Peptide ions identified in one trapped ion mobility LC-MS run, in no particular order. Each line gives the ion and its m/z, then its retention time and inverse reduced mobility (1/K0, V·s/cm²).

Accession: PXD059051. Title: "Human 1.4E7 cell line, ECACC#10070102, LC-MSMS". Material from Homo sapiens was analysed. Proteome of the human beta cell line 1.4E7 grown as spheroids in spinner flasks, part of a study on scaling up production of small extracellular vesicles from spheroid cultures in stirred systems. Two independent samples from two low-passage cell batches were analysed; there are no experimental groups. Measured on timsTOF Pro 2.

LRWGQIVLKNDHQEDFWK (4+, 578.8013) RT 31.5 min; 1/K0 = 0.859
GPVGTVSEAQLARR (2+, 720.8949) RT 15.4 min; 1/K0 = 1.031
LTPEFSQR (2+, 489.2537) RT 14.7 min; 1/K0 = 0.812
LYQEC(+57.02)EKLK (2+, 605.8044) RT 9.5 min; 1/K0 = 0.914
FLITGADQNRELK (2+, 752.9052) RT 20.8 min; 1/K0 = 1.066
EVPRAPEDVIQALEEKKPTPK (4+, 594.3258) RT 31.4 min; 1/K0 = 0.850
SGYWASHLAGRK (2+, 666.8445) RT 13.6 min; 1/K0 = 0.959
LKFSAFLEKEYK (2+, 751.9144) RT 28.0 min; 1/K0 = 1.026
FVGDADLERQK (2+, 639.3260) RT 13.3 min; 1/K0 = 0.956
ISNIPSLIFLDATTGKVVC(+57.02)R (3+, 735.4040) RT 41.5 min; 1/K0 = 0.946
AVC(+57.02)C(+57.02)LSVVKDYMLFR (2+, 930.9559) RT 37.3 min; 1/K0 = 1.171
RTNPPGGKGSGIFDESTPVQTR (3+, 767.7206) RT 16.6 min; 1/K0 = 0.893
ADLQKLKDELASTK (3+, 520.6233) RT 24.8 min; 1/K0 = 0.779
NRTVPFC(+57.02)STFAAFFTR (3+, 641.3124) RT 40.5 min; 1/K0 = 0.924
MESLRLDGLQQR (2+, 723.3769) RT 23.4 min; 1/K0 = 0.982
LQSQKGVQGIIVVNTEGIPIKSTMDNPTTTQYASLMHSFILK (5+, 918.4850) RT 40.6 min; 1/K0 = 1.127
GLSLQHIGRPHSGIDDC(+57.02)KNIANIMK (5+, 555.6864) RT 24.8 min; 1/K0 = 0.857
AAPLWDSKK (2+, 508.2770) RT 13.3 min; 1/K0 = 0.819
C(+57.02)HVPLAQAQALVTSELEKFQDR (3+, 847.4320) RT 41.6 min; 1/K0 = 1.080
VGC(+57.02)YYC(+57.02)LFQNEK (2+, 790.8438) RT 30.7 min; 1/K0 = 1.027
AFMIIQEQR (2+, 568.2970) RT 27.3 min; 1/K0 = 0.874
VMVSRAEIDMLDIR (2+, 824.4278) RT 33.1 min; 1/K0 = 1.111
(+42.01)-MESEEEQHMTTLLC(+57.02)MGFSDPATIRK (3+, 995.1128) RT 40.3 min; 1/K0 = 1.147
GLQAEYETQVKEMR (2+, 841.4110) RT 20.6 min; 1/K0 = 1.096
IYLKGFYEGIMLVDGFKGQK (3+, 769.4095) RT 40.5 min; 1/K0 = 1.023
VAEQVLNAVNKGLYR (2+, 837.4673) RT 28.7 min; 1/K0 = 1.139
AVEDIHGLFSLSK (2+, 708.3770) RT 32.3 min; 1/K0 = 0.992
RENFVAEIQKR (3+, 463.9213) RT 15.4 min; 1/K0 = 0.767
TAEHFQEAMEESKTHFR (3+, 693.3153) RT 17.0 min; 1/K0 = 0.892
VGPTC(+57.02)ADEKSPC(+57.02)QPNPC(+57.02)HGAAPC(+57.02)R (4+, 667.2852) RT 9.9 min; 1/K0 = 0.897
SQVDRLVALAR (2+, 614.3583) RT 25.6 min; 1/K0 = 0.933
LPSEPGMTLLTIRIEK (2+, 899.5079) RT 36.5 min; 1/K0 = 1.164
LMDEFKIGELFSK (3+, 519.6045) RT 38.7 min; 1/K0 = 0.794
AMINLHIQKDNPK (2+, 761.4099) RT 17.3 min; 1/K0 = 1.062
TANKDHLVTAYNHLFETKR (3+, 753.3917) RT 21.0 min; 1/K0 = 0.961
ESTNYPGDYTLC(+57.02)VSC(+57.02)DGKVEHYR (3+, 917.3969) RT 22.5 min; 1/K0 = 0.983
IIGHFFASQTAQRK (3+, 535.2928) RT 17.0 min; 1/K0 = 0.829
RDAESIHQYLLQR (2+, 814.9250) RT 19.5 min; 1/K0 = 1.063
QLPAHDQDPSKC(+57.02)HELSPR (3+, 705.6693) RT 9.4 min; 1/K0 = 0.900
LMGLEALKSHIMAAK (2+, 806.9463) RT 32.7 min; 1/K0 = 1.102
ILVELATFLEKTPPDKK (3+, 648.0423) RT 37.4 min; 1/K0 = 0.900
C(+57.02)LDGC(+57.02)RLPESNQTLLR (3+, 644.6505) RT 23.3 min; 1/K0 = 0.832
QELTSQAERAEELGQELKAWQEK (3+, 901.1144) RT 33.9 min; 1/K0 = 1.114
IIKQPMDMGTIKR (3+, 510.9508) RT 15.9 min; 1/K0 = 0.793